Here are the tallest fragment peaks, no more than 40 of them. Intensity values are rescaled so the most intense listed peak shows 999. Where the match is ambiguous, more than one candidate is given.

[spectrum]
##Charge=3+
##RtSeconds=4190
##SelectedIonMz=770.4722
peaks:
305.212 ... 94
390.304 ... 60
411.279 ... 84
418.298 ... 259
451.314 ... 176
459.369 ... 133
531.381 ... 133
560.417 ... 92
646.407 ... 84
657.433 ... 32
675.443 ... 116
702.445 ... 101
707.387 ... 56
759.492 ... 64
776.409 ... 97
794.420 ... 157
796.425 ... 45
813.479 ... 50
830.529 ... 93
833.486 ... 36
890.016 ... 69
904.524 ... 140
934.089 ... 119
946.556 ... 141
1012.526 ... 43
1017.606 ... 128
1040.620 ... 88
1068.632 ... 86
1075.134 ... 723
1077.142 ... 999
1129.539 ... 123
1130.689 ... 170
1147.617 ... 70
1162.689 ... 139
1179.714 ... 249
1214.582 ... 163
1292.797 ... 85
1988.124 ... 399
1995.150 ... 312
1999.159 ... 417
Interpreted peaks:
305.212,cleaved tag
390.304,a1
418.298,b1
451.314,y1
531.381,b2
702.445,b4
813.479,y4
833.486,b5
890.016,y13^2+
904.524,b6
946.556,y14^2+
1017.606,b7
1130.689,b8
1162.689,y7-NH3
1179.714,y7
1292.797,y8
Likeliest peptide: [TMTpro]-LIGNMALLPIRSQFK[TMTpro]
Match confidence: firm, 99%
Chemical formula: C94[13C]14H183N23[15N]4O25S | Precursor mass error: -0.1 ppm | Source protein: Actin-related protein 2/3 complex subunit 3 (ARPC3, O15145) | Protein positions: 15-29 | Neutral mass: 2308.395 Da

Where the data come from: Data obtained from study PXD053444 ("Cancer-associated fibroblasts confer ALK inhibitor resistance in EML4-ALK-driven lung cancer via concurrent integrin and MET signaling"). Source organism: Homo sapiens. Recorded for this sample: run type: fraction series; extract: whole proteome (no phospho-enrichment); tmt channels: vehicle (DMSO) or ALK inhibitor (AL1), monoculture or coculture with fibroblasts, 4 replicates each; fraction: 17. Digestion of the proteins employed trypsin. The mass spectrometer used for acquisition was Q Exactive.